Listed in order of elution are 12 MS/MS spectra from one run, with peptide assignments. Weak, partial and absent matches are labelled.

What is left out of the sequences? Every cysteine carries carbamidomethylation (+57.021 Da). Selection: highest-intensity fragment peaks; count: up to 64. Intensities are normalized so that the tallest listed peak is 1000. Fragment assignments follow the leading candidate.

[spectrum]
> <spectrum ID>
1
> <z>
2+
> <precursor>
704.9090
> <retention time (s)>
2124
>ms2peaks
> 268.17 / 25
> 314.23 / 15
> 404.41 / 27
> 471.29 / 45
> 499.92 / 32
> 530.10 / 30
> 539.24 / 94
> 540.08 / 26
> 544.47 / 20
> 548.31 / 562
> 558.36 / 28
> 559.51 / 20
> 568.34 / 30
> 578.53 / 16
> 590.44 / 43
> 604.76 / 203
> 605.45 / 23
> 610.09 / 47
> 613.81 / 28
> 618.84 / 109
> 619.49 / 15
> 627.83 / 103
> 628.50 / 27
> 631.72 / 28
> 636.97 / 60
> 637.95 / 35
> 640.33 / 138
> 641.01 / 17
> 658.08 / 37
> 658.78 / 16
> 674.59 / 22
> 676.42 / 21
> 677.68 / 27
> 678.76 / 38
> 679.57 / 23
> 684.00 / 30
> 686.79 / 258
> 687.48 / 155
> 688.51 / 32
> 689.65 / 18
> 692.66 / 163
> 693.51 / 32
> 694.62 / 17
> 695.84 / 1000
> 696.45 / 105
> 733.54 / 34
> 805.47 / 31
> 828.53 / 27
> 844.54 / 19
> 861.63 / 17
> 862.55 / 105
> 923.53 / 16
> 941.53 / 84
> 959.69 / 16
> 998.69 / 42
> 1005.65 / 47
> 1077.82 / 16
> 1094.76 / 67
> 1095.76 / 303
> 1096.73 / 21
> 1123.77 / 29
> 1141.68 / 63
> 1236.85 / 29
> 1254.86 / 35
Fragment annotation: 268.17 (y(2)+ +LK(+8)), 404.41 (y(3)+ +K(+8)), 733.54 (y(6)+ +EAE), 862.55 (y(7)+ +E), 998.69 (y(8)+ +K(+8)), 499.92 (y(8)++), 1095.76 (y(9)+ +P), 548.31 (y(9)++), 640.33 (y(11)++ +AL), 314.23 (b(3)+ +EAL), 676.42 (b(6)+ +PK(+8)E), 805.47 (b(7)+ +E), 1005.65 (b(9)+ +AE), 1141.68 (b(10)+ +K(+8)), 1254.86 (b(11)+ +L), 627.83 (b(11)++), 844.54 (y(7)-H2O+), 1123.77 (b(10)-H2O+), 1236.85 (b(11)-H2O+), 695.84 (prec-H2O++), 1096.73 (y(9)+ isotope)
Top candidate: EALPK(+8)EEAEK(+8)LK(+8) 99%
Intensity explained: 55% | Organism: Staphylococcus aureus

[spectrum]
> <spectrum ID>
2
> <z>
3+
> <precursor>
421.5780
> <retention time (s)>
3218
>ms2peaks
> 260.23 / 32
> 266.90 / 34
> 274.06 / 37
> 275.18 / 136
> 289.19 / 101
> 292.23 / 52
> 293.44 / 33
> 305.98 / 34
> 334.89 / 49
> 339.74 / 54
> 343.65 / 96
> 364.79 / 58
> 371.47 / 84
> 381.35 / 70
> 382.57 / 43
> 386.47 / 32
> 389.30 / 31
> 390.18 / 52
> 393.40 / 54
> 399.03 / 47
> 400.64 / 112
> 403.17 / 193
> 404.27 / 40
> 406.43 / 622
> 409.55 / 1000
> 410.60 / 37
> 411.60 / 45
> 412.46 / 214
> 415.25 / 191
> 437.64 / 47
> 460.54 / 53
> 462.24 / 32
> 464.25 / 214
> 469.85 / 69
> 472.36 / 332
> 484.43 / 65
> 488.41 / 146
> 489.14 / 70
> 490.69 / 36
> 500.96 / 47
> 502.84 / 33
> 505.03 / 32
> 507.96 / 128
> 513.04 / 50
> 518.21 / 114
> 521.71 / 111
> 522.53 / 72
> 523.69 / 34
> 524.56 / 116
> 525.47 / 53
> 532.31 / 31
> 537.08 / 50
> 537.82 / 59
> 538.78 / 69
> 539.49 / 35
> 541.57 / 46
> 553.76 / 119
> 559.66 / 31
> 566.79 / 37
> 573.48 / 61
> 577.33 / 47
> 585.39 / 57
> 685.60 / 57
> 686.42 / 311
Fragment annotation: 371.47 (y(3)+ +SEK(+8)), 484.43 (y(4)+ +L), 585.39 (y(5)+ +T), 686.42 (y(6)+ +T), 343.65 (y(6)++), 400.64 (y(7)++ +I), 464.25 (b(4)+), 577.33 (b(5)+ +I), 289.19 (b(5)++)
Top candidate: VHNIITTLSEK(+8) 95%
Intensity explained: 17% | Organism: Staphylococcus aureus

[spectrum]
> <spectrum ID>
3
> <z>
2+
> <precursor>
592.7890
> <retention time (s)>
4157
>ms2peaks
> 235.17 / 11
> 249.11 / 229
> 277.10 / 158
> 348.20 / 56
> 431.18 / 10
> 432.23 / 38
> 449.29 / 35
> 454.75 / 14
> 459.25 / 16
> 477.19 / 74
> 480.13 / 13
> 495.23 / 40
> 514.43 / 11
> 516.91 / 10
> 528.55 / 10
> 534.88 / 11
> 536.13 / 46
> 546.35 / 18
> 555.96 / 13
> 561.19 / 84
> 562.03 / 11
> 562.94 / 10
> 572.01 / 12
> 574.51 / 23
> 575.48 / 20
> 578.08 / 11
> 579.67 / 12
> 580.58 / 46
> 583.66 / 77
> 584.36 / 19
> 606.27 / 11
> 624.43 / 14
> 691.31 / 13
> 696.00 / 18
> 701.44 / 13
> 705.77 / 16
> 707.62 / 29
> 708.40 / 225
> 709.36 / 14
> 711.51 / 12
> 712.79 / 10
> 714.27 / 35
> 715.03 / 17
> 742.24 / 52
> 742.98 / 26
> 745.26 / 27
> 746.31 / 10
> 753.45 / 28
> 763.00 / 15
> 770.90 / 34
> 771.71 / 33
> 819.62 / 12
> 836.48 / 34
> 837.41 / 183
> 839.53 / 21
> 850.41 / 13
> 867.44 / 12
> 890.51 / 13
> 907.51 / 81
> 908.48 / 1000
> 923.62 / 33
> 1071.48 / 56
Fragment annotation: 432.23 (y(3)+ +NYK(+8)), 561.19 (y(4)+ +E), 708.40 (y(5)+ +F), 837.41 (y(6)+ +E), 908.48 (y(7)+ +A), 1071.48 (y(8)+ +Y), 277.10 (b(2)+ +LY), 348.20 (b(3)+ +A), 477.19 (b(4)+ +E), 753.45 (b(6)+ +FE), 249.11 (a(2)+), 449.29 (a(4)+), 562.03 (y(4)+ isotope), 709.36 (y(5)+ isotope)
Top candidate: LYAEFENYK(+8) 99%
Intensity explained: 68% | Organism: Staphylococcus aureus

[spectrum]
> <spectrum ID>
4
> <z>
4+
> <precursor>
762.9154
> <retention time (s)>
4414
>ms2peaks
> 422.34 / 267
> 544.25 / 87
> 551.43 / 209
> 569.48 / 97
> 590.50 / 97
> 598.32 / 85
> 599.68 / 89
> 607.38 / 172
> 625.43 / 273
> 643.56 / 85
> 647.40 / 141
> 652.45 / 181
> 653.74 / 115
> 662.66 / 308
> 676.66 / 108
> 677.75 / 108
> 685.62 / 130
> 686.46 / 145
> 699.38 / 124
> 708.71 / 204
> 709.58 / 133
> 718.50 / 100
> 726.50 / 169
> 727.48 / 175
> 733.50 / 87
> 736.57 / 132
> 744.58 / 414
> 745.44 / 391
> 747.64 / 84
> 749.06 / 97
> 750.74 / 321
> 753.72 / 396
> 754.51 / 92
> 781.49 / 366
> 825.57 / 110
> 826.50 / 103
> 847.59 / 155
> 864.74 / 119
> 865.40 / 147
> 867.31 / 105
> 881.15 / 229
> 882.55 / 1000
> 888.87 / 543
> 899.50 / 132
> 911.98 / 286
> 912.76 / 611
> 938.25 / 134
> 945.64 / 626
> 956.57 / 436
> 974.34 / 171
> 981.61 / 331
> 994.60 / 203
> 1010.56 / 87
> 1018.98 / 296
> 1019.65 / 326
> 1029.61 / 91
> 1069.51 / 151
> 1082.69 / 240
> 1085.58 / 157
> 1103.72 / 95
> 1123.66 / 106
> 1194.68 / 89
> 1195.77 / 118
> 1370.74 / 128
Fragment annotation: none made
Top candidate: unidentified

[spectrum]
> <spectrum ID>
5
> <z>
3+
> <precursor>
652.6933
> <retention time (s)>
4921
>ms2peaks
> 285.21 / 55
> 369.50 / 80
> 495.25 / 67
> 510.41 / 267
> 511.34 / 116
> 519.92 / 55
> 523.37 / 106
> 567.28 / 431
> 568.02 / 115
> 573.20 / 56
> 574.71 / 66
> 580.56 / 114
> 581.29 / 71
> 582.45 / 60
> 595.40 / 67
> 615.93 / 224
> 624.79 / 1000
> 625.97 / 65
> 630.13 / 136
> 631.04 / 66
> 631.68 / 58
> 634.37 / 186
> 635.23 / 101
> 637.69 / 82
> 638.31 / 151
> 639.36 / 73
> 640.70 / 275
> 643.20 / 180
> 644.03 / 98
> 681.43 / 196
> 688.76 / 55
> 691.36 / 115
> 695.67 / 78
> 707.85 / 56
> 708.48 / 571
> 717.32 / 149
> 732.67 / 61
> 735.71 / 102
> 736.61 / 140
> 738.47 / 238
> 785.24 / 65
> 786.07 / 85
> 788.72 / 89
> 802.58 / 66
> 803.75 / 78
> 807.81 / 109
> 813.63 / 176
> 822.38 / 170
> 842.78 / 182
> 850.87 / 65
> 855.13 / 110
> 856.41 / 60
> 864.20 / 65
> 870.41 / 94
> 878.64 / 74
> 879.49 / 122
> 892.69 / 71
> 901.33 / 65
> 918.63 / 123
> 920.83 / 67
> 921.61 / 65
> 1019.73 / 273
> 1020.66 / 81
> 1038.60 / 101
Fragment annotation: 681.43 (y(6)+), 738.47 (y(7)+ +G), 1038.60 (y(10)+ +DGQ), 519.92 (y(10)++), 624.79 (y(12)++ +PI), 717.32 (y(14)++ +GQ), 822.38 (y(16)++ +PL), 879.49 (y(17)++ +N), 523.37 (b(5)+), 580.56 (b(6)+ +G), 708.48 (b(7)+ +Q), 918.63 (b(9)+ +PI), 638.31 (b(13)++), 615.93 (y(12)-H2O++), 813.63 (y(16)-H2O++), 285.21 (a(3)+), 567.28 (y(11)-H2O++ or y(5)-NH3+)
Top candidate: VVNPLGQPIDGQGPINTTK(+8) 90%
Intensity explained: 46% | Organism: Staphylococcus aureus

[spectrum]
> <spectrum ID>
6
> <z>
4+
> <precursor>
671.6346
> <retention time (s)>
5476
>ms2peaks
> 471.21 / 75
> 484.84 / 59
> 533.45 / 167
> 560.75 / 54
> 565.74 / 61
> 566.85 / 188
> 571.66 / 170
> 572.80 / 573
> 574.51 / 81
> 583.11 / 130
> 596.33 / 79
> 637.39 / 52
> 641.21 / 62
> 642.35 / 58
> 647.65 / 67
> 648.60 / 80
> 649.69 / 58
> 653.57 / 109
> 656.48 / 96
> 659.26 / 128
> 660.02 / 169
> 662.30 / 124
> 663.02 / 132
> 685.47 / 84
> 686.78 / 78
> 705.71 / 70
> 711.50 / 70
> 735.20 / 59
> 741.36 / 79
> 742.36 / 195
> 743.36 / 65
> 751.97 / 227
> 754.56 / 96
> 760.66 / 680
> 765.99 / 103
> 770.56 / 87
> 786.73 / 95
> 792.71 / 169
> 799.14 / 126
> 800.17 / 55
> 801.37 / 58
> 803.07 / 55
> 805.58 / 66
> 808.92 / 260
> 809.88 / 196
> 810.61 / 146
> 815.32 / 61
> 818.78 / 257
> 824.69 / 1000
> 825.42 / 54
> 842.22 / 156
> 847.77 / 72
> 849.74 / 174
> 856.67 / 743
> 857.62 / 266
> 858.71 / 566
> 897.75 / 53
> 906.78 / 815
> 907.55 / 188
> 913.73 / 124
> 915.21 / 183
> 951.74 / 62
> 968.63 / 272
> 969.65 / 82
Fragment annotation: 685.47 (y(7)+), 742.36 (y(8)+ +G), 637.39 (y(13)++), 760.66 (y(15)++ +FV), 858.71 (y(17)++ +PV), 824.69 (y(23)+++), 805.58 (b(7)+), 968.63 (b(8)+ +Y), 533.45 (b(9)++ +P), 583.11 (b(10)++ +V), 656.48 (b(11)++ +F), 915.21 (b(16)++), 572.80 (y(17)+++ or b(15)+++), 743.36 (y(8)+ isotope)
Top candidate: LVNDK(+8)LNYPVFVK(+8)PANLGSSVGISK(+8) 99%
Intensity explained: 37% | Organism: Staphylococcus aureus

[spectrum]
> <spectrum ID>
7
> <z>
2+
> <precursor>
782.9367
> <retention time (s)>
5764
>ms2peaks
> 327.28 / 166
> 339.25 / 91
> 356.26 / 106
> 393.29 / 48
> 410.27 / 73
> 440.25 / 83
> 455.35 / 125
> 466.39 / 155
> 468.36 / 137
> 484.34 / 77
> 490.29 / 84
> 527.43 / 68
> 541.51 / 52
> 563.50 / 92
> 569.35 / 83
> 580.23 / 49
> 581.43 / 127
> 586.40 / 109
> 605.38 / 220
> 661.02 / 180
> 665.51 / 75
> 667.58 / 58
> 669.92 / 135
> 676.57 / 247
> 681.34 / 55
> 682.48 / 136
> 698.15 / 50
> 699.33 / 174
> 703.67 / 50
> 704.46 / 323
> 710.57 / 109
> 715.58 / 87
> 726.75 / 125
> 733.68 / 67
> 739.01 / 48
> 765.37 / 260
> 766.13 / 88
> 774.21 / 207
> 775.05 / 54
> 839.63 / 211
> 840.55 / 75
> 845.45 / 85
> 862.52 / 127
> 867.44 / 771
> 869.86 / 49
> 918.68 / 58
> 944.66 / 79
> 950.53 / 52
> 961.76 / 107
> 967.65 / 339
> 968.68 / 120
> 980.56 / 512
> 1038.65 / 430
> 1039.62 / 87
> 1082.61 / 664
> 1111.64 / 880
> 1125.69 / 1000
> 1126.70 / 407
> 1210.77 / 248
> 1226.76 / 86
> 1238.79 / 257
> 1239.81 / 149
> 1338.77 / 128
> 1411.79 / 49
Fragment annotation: 339.25 (y(3)+ +LAK(+8)), 468.36 (y(4)+ +E), 710.57 (y(6)+ +EI), 839.63 (y(7)+ +E), 967.65 (y(8)+ +Q), 484.34 (y(8)++), 1038.65 (y(9)+ +A), 1125.69 (y(10)+ +S), 1238.79 (y(11)+ +L), 676.57 (y(12)++ +L), 733.68 (y(13)++ +N), 327.28 (b(3)+ +VNL), 440.25 (b(4)+ +L), 527.43 (b(5)+ +S), 1226.76 (b(11)+), 950.53 (y(8)-NH3+), 667.58 (y(12)-H2O++), 563.50 (y(5)-H2O+ or y(10)++), 581.43 (y(5)+ or b(6)-NH3+), 774.21 (prec-H2O++), 840.55 (y(7)+ isotope), 968.68 (y(8)+ isotope), 1039.62 (y(9)+ isotope), 1126.70 (y(10)+ isotope), 1239.81 (y(11)+ isotope)
Top candidate: VNLLSAQEEIELAK(+8) 99%
Intensity explained: 41% | Organism: Staphylococcus aureus

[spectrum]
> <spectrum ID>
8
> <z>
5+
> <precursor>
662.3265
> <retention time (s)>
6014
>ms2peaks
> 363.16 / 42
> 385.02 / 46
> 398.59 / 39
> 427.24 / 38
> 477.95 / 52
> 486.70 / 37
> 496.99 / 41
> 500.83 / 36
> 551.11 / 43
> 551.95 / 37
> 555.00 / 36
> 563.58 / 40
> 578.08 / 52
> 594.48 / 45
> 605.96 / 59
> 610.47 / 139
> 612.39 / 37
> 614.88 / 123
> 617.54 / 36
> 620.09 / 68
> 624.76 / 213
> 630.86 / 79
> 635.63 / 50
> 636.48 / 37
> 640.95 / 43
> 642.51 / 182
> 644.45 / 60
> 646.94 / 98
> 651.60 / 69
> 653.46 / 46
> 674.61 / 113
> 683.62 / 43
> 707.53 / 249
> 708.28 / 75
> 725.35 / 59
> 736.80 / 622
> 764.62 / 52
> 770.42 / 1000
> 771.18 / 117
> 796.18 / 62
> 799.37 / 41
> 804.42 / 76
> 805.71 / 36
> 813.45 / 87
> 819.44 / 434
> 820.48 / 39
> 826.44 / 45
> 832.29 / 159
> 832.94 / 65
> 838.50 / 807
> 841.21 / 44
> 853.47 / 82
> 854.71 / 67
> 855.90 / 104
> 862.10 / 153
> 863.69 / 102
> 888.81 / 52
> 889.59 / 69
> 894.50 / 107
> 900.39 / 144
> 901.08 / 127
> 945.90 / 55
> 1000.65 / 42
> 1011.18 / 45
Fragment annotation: 1011.18 (y(18)++), 674.61 (y(18)+++), 707.53 (y(19)+++ +V), 736.80 (y(20)+++ +S), 770.42 (y(21)+++ +T), 819.44 (y(22)+++ +F), 862.10 (y(24)+++ +AG), 900.39 (y(25)+++ +D), 610.47 (b(5)+), 725.35 (b(6)+ +D), 853.47 (b(8)+ +AG), 838.50 (y(23)+++ or b(23)-H2O+++)
Top candidate: CK(+8)EAIDAGFTSVMIDASHSPFEENVATTK(+8)K(+8) 90%
Intensity explained: 53% | Organism: Staphylococcus aureus

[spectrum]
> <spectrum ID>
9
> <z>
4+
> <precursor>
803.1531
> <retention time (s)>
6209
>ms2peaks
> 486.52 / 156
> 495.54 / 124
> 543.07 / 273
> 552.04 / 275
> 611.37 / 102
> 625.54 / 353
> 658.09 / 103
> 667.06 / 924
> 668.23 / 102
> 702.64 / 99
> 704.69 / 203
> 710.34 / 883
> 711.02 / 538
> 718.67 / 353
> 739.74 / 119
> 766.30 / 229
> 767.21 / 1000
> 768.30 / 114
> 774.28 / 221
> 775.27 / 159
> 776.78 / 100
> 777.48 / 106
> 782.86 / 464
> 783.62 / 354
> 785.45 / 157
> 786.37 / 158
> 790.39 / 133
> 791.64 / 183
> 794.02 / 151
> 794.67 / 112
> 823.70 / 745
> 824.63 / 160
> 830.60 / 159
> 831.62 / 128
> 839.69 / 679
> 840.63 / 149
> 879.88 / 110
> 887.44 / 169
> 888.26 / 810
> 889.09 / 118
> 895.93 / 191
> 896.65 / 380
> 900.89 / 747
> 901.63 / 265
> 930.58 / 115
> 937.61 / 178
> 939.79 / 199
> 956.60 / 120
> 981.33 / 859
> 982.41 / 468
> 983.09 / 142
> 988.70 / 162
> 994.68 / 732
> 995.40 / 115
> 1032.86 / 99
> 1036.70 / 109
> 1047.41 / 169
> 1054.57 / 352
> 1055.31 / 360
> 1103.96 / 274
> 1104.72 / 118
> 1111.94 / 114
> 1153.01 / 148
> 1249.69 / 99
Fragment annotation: none made
Top candidate: unknown

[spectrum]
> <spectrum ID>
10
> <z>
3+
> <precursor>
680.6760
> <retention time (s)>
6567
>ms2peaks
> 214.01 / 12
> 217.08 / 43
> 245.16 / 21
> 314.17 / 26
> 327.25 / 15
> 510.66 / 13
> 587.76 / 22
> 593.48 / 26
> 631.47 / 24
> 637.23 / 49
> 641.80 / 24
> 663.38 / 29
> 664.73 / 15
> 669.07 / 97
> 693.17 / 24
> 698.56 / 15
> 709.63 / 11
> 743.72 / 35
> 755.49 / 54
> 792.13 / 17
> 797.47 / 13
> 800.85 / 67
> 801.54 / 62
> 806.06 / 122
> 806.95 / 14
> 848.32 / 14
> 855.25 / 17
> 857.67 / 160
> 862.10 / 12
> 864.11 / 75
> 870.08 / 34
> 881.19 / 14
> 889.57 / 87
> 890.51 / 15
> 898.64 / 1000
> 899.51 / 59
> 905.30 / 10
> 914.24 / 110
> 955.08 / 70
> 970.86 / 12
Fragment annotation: 314.17 (y(2)+ +ER(+10)), 693.17 (y(5)+ +K(+8)QD), 641.80 (y(10)++), 755.49 (y(12)++ +NL), 806.06 (y(13)++ +T), 870.08 (y(14)++ +Q), 898.64 (y(15)++ +G), 955.08 (y(16)++ +I), 637.23 (y(16)+++), 245.16 (b(2)+ +MI), 864.11 (b(15)++), 889.57 (y(15)-H2O++), 217.08 (a(2)+)
Top candidate: MIGQTNLFDDVLK(+8)QDER(+10) 99%
Intensity explained: 64% | Organism: Staphylococcus aureus

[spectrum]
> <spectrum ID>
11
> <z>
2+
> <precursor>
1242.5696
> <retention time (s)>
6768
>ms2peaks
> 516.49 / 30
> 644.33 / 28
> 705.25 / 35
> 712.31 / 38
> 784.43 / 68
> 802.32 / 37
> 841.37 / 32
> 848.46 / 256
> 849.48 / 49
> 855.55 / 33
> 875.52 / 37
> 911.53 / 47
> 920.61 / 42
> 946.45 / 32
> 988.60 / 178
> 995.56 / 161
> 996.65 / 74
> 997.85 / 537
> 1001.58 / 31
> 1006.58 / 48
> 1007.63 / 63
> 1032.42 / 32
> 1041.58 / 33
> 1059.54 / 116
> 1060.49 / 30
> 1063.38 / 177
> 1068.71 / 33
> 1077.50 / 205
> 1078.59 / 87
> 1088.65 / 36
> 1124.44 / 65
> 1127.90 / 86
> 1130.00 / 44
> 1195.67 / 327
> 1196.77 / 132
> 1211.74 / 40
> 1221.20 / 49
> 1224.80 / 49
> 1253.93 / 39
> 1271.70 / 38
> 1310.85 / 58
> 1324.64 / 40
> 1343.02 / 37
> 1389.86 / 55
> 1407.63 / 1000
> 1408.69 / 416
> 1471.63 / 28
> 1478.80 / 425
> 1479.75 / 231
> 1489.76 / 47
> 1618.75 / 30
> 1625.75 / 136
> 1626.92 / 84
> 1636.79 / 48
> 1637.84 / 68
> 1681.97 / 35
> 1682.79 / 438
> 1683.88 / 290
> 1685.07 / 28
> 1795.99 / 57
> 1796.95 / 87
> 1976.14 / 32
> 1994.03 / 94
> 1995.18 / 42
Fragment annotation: 848.46 (y(7)+), 995.56 (y(8)+ +F), 1124.44 (y(9)+ +E), 1195.67 (y(10)+ +A), 1407.63 (y(12)+ +PD), 1478.80 (y(13)+ +A), 1625.75 (y(14)+ +F), 1682.79 (y(15)+ +G), 1795.99 (y(16)+ +L), 1994.03 (y(18)+ +PT), 997.85 (y(18)++), 1063.38 (y(19)++ +M), 1127.90 (y(20)++ +E), 802.32 (b(7)+), 1006.58 (b(9)+ +GF), 1077.50 (b(10)+ +A), 1489.76 (b(14)+), 1636.79 (b(15)+ +F), 784.43 (b(7)-H2O+), 841.37 (b(8)-H2O+), 1059.54 (b(10)-H2O+), 1271.70 (b(12)-H2O+), 1471.63 (b(14)-H2O+), 1618.75 (b(15)-H2O+), 988.60 (b(9)-H2O+ or y(18)-H2O++), 849.48 (y(7)+ isotope), 996.65 (y(8)+ isotope), 1078.59 (b(10)+ isotope), 1196.77 (y(10)+ isotope), 1408.69 (y(12)+ isotope), 1479.75 (y(13)+ isotope), 1626.92 (y(14)+ isotope), 1683.88 (y(15)+ isotope), 1995.18 (y(18)+ isotope)
Top candidate: TEEMPTLGFAPDAEFPCIHGEK(+8) 99%
Intensity explained: 83% | Organism: Staphylococcus aureus

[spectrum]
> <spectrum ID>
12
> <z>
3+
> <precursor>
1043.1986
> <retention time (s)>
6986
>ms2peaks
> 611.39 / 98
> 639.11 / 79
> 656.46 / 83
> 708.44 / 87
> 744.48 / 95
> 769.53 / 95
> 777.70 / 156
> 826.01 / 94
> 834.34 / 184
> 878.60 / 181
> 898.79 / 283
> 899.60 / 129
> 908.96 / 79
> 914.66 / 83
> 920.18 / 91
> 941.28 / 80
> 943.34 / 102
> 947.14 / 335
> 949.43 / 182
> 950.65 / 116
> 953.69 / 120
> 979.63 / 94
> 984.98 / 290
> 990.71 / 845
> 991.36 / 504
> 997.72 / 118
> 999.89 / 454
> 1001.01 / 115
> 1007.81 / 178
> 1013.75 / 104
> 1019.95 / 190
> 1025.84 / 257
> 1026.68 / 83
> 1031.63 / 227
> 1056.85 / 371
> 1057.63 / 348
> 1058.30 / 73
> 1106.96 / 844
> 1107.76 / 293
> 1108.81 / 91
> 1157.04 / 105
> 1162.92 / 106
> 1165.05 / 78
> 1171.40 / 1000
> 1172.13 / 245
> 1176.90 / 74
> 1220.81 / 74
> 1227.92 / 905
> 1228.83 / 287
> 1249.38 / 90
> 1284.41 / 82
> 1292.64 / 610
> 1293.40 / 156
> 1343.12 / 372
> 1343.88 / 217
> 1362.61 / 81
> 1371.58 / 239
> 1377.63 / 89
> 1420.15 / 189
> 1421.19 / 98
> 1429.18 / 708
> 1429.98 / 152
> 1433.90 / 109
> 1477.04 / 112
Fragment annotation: 834.34 (y(15)++), 949.43 (y(17)++ +TE), 999.89 (y(18)++ +T), 1106.96 (y(20)++ +VD), 1171.40 (y(21)++ +E), 1227.92 (y(22)++ +L), 1292.64 (y(23)++ +E), 1343.12 (y(24)++ +T), 1371.58 (y(25)++ +G), 1429.18 (y(26)++ +N), 990.71 (y(27)+++ +L), 1377.63 (b(26)++), 656.46 (y(12)++ or b(7)-NH3+)
Top candidate: ASLNGTELEVDTTEIQN(deam)AALPNNKVESLR 70% or ASLNGTELEVDTTEIQ(deam)NAALPNNKVESLR 20%
Organism: Staphylococcus aureus

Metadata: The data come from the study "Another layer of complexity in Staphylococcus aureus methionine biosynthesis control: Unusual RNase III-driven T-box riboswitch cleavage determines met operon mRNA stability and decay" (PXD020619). The sample under study is from Staphylococcus aureus subsp. aureus str. Newman. Glass-bead lysis, TCEP reduction, iodoacetamide alkylation, tryptic in-solution digest, C18 ZipTip desalting; nanoLC (20 cm C18, 180 min acetonitrile gradient) on Orbitrap Elite/Velos Pro, full scan at 60,000 resolution, top-20 CID MS/MS in ion trap. The digest was prepared with trypsin. The fragments were produced by CID. Fragment tolerance: 0.5 m/z.